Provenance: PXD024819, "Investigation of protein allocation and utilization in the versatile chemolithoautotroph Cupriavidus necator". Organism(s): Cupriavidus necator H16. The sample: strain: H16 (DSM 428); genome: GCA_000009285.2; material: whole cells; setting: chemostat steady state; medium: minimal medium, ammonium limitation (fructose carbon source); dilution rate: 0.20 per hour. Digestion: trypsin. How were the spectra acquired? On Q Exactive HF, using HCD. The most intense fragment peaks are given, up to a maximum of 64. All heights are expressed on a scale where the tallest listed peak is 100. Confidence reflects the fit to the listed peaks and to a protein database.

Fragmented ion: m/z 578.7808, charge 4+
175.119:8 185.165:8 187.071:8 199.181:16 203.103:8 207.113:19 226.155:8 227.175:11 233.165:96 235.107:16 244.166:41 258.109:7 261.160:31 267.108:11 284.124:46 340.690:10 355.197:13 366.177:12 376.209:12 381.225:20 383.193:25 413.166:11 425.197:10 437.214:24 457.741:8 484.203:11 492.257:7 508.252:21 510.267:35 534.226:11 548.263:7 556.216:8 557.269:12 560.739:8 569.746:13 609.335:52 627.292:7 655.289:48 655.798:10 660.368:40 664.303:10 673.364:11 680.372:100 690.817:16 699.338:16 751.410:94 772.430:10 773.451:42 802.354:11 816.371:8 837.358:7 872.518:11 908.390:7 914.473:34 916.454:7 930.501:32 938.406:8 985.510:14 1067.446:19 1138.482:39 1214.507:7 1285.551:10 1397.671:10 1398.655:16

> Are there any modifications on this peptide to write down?
Negative.

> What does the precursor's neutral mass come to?
Subtract 1.00728 from the m/z and multiply the result by 4: 2311.094 Da.

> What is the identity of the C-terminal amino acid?
Lysine [K].

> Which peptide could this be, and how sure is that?
1. LFTEGMHVPEGEAYAAVEHPK - almost certain

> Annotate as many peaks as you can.
y2+ (244.17), y3+ (381.23), y4+ (510.27), y5+ (609.34), y6+ (680.37), y6++ (340.69), y7+ (751.41), y7++ (376.21), y8+ (914.47), y8++ (457.74), y9+ (985.51), y13+ (1397.67), y13++ (699.34), b2+ (261.16), b7+ (816.37), b12++ (664.30), y2-H2O+ (226.16), y4-H2O+ (492.26), b13-H2O++ (690.82), a2+ (233.17), int. EG (187.07), int. AY-CO (207.11), int. AY (235.11), int. GEA (258.11), int. EH (267.11), int. PEG (284.12), int. VEH (366.18), int. VPEG (383.19), int. PEGE (413.17), int. GMHV (425.20), int. AVEH (437.21), int. PEGEA (484.20)